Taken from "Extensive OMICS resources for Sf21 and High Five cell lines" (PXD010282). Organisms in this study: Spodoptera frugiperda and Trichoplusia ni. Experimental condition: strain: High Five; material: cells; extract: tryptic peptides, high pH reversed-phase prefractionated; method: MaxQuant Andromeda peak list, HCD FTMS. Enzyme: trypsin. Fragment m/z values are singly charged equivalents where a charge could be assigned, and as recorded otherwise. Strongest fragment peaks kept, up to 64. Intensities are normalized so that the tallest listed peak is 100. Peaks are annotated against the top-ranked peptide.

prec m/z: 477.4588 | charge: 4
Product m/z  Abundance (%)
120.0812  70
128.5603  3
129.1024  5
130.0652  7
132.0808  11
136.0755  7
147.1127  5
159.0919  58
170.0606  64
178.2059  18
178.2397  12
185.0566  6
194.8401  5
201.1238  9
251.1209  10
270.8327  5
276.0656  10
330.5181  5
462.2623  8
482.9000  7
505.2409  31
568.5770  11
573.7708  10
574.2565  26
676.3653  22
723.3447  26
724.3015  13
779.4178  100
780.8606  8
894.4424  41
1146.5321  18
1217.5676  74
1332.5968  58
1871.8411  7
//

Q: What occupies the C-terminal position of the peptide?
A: Residue: arginine (R).

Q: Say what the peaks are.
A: 779.42 (y6); 894.44 (y7 +N[+0.9840]); 505.24 (y8^2 +D); 1146.53 (y9 +H); 573.77 (y9^2); 1217.57 (y10 +A); 1332.60 (y11 +D); 723.34 (y12^2 +L); 780.86 (y13^2 +D); 574.26 (y14^3 +C[+57.0215]); 276.07 (internal C[+57.0215]D); 120.08 (imm. F); 159.09 (imm. W)

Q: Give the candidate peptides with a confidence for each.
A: WC[+57.0215]DLDAHDN[+0.9840]DRFVSR
ID confidence: 0.98

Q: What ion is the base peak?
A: m/z 779.4178 is labelled y6, which refers to the last 6 residues (DRFVSR), charge 1+.